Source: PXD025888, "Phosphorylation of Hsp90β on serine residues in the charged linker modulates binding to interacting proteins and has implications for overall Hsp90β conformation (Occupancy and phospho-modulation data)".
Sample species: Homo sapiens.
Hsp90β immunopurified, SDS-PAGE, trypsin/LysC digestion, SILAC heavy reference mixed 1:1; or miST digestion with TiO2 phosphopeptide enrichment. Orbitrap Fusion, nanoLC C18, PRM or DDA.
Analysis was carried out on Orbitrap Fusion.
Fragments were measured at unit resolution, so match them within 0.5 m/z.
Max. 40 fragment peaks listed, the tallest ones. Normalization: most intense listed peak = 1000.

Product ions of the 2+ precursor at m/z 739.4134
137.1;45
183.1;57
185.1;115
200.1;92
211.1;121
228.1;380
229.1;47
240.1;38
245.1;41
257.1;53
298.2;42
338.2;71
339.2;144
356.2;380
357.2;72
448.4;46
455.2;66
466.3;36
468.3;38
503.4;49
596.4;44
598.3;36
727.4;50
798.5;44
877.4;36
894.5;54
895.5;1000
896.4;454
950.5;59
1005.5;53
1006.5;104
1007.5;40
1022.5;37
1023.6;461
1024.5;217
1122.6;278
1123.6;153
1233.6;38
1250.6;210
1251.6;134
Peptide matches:
1) VQQVQPAMQAVIR[Label:13C(6)15N(4)] [confident, 99%]
Modified residues: a heavy SILAC label on R13
Share of listed intensity explained: 90%
Bonds covered: 10 of 12
Protein match: Protein Niban 2 (NIBAN2, Q96TA1)
Position in protein: 294-306
Species: Homo sapiens
Order not fixed by the main ion series: V1-Q2, A10-V11
Peaks accounted for: y1 at 185.1 | a2 at 200.1 | b2-NH3 at 211.1 | b2 at 228.1 | y2 at 298.2 | b3-H2O at 338.2 | b3-NH3 at 339.2 | b3 at 356.2 | b3 M+1 at 357.2 | y8^2 at 448.4 | b4 at 455.2 | y4 at 468.3 | y5 at 596.4 | y6 at 727.4 | y7 at 798.5 | y8-H2O at 877.4 | y8 at 895.5 | y8 M+1 at 896.4 | y9-H2O at 1005.5 | y9-NH3 at 1006.5 | y9-NH3 M+1 at 1007.5 | y9 at 1023.6 | y9 M+1 at 1024.5 | y10 at 1122.6 | y10 M+1 at 1123.6 | y11-NH3 at 1233.6 | y11 at 1250.6 | y11 M+1 at 1251.6